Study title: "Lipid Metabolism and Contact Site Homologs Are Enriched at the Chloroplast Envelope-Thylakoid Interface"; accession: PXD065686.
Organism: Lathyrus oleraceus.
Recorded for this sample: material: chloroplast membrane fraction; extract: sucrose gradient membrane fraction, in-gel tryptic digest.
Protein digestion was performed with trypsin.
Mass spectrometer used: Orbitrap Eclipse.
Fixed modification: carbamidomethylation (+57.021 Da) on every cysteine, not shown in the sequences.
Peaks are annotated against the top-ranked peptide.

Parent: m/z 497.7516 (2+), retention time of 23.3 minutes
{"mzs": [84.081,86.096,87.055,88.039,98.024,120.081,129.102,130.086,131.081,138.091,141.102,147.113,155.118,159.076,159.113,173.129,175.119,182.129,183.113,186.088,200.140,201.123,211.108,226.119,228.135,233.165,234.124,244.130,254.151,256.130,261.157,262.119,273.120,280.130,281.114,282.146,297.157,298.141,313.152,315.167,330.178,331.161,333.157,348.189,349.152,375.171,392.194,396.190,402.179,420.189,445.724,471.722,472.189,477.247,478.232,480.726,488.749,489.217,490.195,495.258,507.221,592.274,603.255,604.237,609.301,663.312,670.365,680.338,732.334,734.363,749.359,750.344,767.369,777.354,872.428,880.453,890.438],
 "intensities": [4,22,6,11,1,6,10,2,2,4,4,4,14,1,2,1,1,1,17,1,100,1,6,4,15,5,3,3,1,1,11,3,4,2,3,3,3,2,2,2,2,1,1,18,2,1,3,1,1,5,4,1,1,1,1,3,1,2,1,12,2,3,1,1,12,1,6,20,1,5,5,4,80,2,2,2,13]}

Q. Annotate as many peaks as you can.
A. y(1) +K (147.113), y(2) +N (261.157), y(3) +S (348.189), y(4) +F (495.258), y(5) +N (609.301), y(6) +A (680.338), y(7) +S (767.369), y(8) +L (880.453), b(2) +NL (228.135), b(3) +S (315.167), y(1)-H2O (129.102), y(1)-NH3 (130.086), y(2)-NH3 (244.130), y(3)-H2O (330.178), y(3)-NH3 (331.161), y(4)-H2O (477.247), y(4)-NH3 (478.232), y(5)-NH3 (592.274), y(6)-NH3 (663.312), y(7)-H2O (749.359), y(7)-NH3 (750.344), b(2)-NH3 (211.108), b(3)-H2O (297.157), b(3)-NH3 (298.141), a(1) (87.055), a(2) (200.140), p-H2O 2+ (488.749), int(SA-CO) (131.081), int(SA) (159.076), int(LS-CO) (173.129), int(LS-H2O) (183.113), int(AN) (186.088), int(LS) (201.123), int(NF-CO) (234.124), int(NF) (262.119), int(SAN) (273.120), int(ANF) (333.157), int(NFS) (349.152), int(SANF) (420.189), imm K-NH3 (84.081), imm L/I (86.096), imm F (120.081)

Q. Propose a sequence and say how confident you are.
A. NLSANFSNK (confidence 0.99)

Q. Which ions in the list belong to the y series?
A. y1, y2, y3, y4, y5, y6, y7 and y8.

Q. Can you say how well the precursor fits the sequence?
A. The theoretical value, m/z 497.7513, yields a relative error of +0.7 ppm.